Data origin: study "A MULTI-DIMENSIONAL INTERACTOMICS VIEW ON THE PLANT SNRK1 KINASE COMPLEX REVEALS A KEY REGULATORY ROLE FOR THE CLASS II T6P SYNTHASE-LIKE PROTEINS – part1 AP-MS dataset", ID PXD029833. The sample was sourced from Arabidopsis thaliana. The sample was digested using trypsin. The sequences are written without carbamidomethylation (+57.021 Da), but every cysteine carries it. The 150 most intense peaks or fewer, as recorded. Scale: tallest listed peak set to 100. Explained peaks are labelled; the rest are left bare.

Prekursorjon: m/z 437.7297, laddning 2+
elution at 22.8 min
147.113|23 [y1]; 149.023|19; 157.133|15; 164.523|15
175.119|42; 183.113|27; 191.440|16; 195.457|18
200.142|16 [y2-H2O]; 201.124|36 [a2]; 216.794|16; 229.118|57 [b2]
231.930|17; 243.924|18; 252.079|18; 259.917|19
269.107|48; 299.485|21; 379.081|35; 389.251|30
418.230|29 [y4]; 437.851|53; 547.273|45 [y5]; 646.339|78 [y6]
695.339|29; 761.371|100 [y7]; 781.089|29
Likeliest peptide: LDVEEAAK (confidence 0.99)
Modified residues: none; Chemical formula: C37H63N9O15; Monoisotopic mass: 873.4444 Da; Error: +0.6 ppm; Share of listed intensity explained: 44%; Backbone bonds with an ion: 5 of 7; Precursor neutral mass: 873.445 Da